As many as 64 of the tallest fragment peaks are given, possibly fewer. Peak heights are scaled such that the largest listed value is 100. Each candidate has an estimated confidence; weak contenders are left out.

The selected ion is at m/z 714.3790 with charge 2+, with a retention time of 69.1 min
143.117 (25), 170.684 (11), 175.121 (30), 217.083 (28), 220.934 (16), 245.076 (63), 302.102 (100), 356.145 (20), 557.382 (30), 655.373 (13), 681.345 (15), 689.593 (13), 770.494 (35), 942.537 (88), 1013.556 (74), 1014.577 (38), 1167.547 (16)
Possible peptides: {"DEGLAGDNVGVLLR": 0.99}
Molecular formula: C60H102N18O22
Error: +1.3 ppm
Intensity explained: 73%
Precursor neutral mass: 1426.743 Da
Residues whose order the peaks leave open: D1-E2, G6-D7, N8-V9, G10-L13
Matched peaks:
175.121  y1
557.382  y5
770.494  y7
942.537  y9
1013.556  y10
245.076  b2
302.102  b3
217.083  a2

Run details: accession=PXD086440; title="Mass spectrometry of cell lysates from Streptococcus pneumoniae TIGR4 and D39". The study covers Streptococcus pneumoniae TIGR4 and Streptococcus pneumoniae D39. Filtered lysates separated on Superdex 75 SEC; fractions 4-5 concentrated (10 kDa cutoff), run on 12% SDS-PAGE, Coomassie-stained bands excised and trypsin-digested; LC-MS/MS on Q Exactive HF. Protease for the digest: trypsin. The instrument in this experiment was Q Exactive HF; ions were fragmented by HCD.